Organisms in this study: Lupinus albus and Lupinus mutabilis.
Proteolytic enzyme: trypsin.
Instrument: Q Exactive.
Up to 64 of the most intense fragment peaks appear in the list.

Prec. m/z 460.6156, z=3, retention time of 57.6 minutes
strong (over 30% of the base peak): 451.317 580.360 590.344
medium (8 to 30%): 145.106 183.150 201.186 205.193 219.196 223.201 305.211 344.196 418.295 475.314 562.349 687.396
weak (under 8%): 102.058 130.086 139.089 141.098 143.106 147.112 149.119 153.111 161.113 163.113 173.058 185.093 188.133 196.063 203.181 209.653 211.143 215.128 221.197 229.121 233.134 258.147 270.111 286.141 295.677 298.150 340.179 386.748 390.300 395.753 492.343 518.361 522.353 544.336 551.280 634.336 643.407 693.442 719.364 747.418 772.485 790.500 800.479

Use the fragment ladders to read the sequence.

With m/z 460.6156 and charge 3+, the precursor has a neutral mass of 1378.825 Da.

y series, C-terminal end first, starting from the mass of water plus a proton (19.018):
y1 451.317: +432.299 = K(+304.21)
y2 580.360: +129.043 = E
y3 693.442: +113.082 = L/I
y4 790.500: +97.058 = P
Mass difference, last y ion to MH+: 589.33 = a gap (could be E + R, after taking off the terminal +304.21, in either order)

The b-ion series, read from the N-terminus, with a start of 1.007 (one proton):
b1 418.295: +417.288 = L/I with the terminal +304.21
b2 475.314: +57.019 = G
b3 590.344: +115.030 = D
b4 687.396: +97.052 = P
b5 800.479: +113.083 = L/I
Taking water and the last b ion from MH+ leaves 561.34 = a gap (could be E + K(+304.21), in either order)

The matched peptide reads (itraq8)-IGDPLEK(itraq8) and has a calculated mass of 1378.828 Da. Telling L from I takes more than these masses.

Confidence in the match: 99%
Annotation: 590.344 [b3]; 580.360 [y2]; 451.317 [y1]; 418.295 [b1]; 183.150 [internal PL-CO]; 687.396 [b4]; 562.349 [a3]; 475.314 [b2]; 305.211 [tag ion]; 693.442 [y3]; 211.143 [internal PL]; 395.753 [y4++]; 800.479 [b5]; 390.300 [a1]; 772.485 [y4-H2O]; 790.500 [y4]; 386.748 [y4-H2O++]